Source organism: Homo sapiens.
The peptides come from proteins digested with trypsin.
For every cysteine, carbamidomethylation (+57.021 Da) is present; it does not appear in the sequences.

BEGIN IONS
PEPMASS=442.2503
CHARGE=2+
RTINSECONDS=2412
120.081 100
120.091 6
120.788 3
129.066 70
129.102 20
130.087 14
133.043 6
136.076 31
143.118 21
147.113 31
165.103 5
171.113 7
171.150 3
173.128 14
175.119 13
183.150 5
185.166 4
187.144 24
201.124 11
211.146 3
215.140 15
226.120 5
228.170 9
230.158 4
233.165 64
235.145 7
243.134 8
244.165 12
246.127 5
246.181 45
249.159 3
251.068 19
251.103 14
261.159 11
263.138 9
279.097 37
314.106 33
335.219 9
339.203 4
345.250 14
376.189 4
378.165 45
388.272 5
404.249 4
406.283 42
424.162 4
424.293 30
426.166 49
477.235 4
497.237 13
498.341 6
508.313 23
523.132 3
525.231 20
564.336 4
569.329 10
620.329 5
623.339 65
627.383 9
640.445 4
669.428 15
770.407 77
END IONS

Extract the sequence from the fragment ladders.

The precursor ion at m/z 442.2503 carries charge 2+, so its neutral mass is 882.486 Da.

y ions read from the C-terminal end; the starting point is water plus a proton (19.018):
y1 147.113: +128.095 = K
y2 246.181: +99.068 = V
y3 345.250: +99.069 = V
y4 508.313: +163.063 = Y
y5 623.339: +115.026 = D
y6 770.407: +147.068 = F
Whole peptide (MH+) minus the last y ion: 113.09 = L/I

b series, reading in from the N-terminus, initial value a proton (1.007):
b2 261.159: +260.152 = a gap consistent with F + L/I
b3 376.189: +115.030 = D

The sequence assigned to this spectrum is LFDYVVK, and its computed mass is 882.485 Da. Telling L from I takes more than these masses.

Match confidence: firm, 99%
Interpreted peaks:
y1 147.113
y2 246.181
y3 345.250
y4 508.313
y5 623.339
y6 770.407
b2 261.159
b3 376.189
y1-H2O 129.102
y1-NH3 130.087
y2-H2O 228.170
a2 233.165
int. YV-CO 235.145
int. DY-CO 251.103
int. YV 263.138
int. DY 279.097
int. DYV 378.165
int. FDY 426.166
int. DYVV 477.235
int. FDYV 525.231
Imm-F 120.081
Imm-Y 136.076